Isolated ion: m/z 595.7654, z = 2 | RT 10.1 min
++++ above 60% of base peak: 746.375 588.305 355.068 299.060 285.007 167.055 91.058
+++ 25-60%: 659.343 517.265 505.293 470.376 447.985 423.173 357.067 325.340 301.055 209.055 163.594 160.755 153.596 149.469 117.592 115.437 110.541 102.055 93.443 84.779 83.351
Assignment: EADESAASSPAR
Chance of being right: 0.90
Formula: C46H75N15O22
Explained intensity: 23%
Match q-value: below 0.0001
Neutral mass: 1189.516 Da
Explained peaks:
| m/z | ion |
|---|---|
| 517.27 | y5 |
| 588.31 | y6 +A |
| 659.34 | y7 +A |
| 746.38 | y8 +S |
| 102.06 | a1 |

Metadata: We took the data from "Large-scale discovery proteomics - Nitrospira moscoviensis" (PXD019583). Sample source (organism): Nitrospira moscoviensis. Conditions of this sample: run type: fraction series; strain: M-1; genome: NZ_CP011801.1; material: cells; medium: NOB mineral salts medium with nitrite; setting: membrane bioreactor, steady state; extract: soluble protein fraction, high pH reversed-phase fractionated; fraction: high pH fraction 8. The sample was digested using trypsin. The mass spectrometer was Q Exactive.